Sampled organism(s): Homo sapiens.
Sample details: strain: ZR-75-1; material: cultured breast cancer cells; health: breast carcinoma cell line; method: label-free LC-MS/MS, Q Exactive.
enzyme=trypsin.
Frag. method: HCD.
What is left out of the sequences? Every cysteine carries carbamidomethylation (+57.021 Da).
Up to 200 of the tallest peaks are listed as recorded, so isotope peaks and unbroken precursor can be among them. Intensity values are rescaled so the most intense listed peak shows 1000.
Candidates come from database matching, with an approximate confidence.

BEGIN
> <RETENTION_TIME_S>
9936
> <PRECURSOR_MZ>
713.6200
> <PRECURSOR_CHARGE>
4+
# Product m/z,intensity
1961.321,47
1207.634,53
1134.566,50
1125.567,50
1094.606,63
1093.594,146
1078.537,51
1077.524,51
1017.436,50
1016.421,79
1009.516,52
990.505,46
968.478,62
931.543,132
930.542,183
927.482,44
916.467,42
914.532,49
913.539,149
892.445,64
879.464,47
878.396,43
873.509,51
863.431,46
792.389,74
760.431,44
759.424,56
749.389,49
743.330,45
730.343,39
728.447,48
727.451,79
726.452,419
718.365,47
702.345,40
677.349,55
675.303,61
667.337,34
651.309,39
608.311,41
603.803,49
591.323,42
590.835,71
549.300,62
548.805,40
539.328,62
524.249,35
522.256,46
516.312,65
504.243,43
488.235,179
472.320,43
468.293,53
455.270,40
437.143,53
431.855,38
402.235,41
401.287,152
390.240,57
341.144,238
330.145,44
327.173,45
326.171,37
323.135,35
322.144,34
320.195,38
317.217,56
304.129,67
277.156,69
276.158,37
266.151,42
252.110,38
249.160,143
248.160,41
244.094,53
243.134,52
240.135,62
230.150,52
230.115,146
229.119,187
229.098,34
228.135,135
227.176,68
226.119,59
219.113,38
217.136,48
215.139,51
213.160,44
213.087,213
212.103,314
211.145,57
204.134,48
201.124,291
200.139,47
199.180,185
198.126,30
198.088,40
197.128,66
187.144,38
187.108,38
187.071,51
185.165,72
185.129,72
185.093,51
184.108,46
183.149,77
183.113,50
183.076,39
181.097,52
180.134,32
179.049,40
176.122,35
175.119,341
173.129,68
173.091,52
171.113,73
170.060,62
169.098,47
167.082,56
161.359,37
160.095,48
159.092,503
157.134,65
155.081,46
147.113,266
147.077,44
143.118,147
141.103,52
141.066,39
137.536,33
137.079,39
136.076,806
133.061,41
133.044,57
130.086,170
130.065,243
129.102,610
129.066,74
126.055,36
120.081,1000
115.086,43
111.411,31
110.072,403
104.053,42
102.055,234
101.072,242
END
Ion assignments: Imm-Q (101.072); Imm-H (110.072); Imm-F (120.081); Imm-Y (136.076); Imm-Y isotope (137.079); y1 (175.119); y1 isotope (176.122); b2 (252.110); internal PLD (326.171); internal QPD (341.144); y3 (401.287); y4 (516.312); b11²⁺ (603.803); b5 (608.311); y6 (726.452); y6 isotope (727.451); y7 (873.509); y8 (930.542); y8 isotope (931.543); b9-NH3 (990.505); y9 (1093.594); y9 isotope (1094.606); y10 (1207.634)
Potential peptides:
1. HNKDLVAQTAQPDQPNYGFPLDLLR at M+1: probable
Formula: C127H196N36O39
Explained intensity: 33%
Cleavages seen: 11 of 24
From protein: Protein FAM91A1 (FAM91A1, Q658Y4)
Taxon: Homo sapiens
Neutral mass: 2850.451 Da (M+1 peak)